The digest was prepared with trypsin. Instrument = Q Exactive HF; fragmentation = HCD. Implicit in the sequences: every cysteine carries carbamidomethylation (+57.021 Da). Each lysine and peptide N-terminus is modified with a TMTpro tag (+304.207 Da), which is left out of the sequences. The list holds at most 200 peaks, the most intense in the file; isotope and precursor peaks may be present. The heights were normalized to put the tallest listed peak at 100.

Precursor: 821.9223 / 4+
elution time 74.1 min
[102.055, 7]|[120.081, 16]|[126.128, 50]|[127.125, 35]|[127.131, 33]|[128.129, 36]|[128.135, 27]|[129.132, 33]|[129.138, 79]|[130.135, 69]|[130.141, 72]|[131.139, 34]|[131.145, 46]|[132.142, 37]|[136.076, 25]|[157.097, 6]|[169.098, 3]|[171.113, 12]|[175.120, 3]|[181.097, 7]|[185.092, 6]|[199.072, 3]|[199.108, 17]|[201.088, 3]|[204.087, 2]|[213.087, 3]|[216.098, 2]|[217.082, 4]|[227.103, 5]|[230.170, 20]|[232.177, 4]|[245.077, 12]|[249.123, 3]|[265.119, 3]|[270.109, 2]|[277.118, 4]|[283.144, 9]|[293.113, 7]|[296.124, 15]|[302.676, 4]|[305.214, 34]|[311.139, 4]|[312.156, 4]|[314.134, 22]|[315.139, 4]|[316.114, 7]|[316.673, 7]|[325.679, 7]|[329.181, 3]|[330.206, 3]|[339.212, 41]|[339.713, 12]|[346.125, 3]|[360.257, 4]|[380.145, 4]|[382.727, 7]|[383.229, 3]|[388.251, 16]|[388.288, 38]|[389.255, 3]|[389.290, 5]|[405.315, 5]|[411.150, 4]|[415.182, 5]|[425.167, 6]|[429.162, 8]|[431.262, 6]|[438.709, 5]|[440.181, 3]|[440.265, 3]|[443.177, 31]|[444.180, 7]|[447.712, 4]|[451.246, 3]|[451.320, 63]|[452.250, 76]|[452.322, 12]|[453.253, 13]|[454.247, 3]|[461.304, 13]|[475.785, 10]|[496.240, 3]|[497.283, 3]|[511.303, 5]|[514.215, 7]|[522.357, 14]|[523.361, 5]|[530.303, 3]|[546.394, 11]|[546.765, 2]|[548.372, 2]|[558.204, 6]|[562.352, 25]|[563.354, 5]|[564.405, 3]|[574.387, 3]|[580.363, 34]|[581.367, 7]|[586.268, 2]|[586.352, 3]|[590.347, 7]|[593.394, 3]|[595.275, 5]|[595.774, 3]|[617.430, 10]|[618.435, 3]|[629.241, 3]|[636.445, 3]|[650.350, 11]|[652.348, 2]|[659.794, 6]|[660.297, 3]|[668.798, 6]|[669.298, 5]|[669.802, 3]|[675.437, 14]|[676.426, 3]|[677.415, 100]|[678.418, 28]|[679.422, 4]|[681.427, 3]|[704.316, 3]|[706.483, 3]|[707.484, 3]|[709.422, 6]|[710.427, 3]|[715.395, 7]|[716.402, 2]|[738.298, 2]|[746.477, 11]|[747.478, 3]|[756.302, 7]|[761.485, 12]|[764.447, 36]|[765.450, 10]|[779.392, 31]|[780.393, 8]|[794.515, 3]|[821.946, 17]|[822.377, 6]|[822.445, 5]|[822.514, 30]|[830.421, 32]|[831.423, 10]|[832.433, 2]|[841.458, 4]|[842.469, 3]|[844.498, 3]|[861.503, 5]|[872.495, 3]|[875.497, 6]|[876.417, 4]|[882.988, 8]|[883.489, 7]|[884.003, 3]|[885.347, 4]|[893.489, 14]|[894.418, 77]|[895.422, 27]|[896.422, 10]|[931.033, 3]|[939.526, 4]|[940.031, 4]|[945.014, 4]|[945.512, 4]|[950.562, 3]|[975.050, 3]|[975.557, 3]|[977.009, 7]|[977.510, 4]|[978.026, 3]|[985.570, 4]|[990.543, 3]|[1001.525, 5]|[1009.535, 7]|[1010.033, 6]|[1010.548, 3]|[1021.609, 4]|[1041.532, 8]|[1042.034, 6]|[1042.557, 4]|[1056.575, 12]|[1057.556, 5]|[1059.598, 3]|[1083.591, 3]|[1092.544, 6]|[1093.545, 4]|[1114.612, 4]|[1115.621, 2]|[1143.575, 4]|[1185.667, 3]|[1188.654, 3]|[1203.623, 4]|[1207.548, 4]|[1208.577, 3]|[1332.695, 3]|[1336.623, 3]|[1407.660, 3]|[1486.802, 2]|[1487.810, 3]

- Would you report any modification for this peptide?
  Yes, record oxidation on M1.

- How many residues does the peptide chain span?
  20 residues long.

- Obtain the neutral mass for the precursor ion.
  Applying (m/z − 1.00728) × 4 yields 3283.660 Da.

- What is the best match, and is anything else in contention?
  M[+15.9949]PTEDPTDEALKEFYESPEK
Conf.: 0.99

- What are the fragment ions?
  y1: 451.320
y2: 580.363
y3: 677.415
y3 2+: 339.212
y4: 764.447
y4 2+: 382.727
y5: 893.489
y7: 1203.623
y9 2+: 882.988
y10 2+: 939.526
y11 2+: 975.050
b1: 452.250
b3: 650.350
b4: 779.392
b5: 894.418
b8: 1207.548
b12 2+: 977.009
b13 2+: 1041.532
y2-H2O: 562.352
y3-H2O 2+: 330.206
b3-CH4SO: 586.352
b4-CH4SO: 715.395
b5-CH4SO: 830.421
b5-H2O: 876.417
int(SP-CO): 157.097
int(PT-CO): 171.113
int(PT-H2O): 181.097
int(SP): 185.092
int(TD-H2O): 199.072
int(PT): 199.108
int(EA): 201.088
int(DP): 213.087
int(TD): 217.082
int(PE): 227.103
int(ED): 245.077
int(EF-CO): 249.123
int(YE-CO): 265.119
int(EF): 277.118
int(FY-CO): 283.144
int(YE): 293.113
int(DPT-H2O): 296.124
int(FY): 311.139
int(DPT): 314.134
int(DEA): 316.114
int(TED): 346.125
int(YES): 380.145
int(DPTD): 429.162
int(EFY): 440.181
int(PTED): 443.177
int(PTDEA): 514.215
int(LK): 546.394
int(ALK): 617.430
int(LKE): 675.437
int(KEF): 709.422
int(EALK): 746.477
imm E: 102.055
imm F: 120.081
imm Y: 136.076
cleaved tag: 305.214
reporter: 126.128
reporter: 127.125
reporter: 127.131
reporter: 128.129
reporter: 128.135
reporter: 129.132
reporter: 129.138
reporter: 130.135
reporter: 130.141
reporter: 131.139
reporter: 131.145
reporter: 132.142
int(DPT) isotope: 315.139
y3 2+ isotope: 339.713
y4 2+ isotope: 383.229
int(PTED) isotope: 444.180
y1 isotope: 452.322
b1 isotope: 453.253
y2-H2O isotope: 563.354
y2 isotope: 581.367
int(ALK) isotope: 618.435
y3 isotope: 678.418
y3 2nd isotope: 679.422
int(KEF) isotope: 710.427
b4-CH4SO isotope: 716.402
int(EALK) isotope: 747.478
y4 isotope: 765.450
b4 isotope: 780.393
b5-CH4SO isotope: 831.423
b5-CH4SO 2nd isotope: 832.433
y9 2+ isotope: 883.489
b5 isotope: 895.422
b5 2nd isotope: 896.422
y10 2+ isotope: 940.031
y11 2+ isotope: 975.557
b12 2+ isotope: 977.510
b13 2+ isotope: 1042.034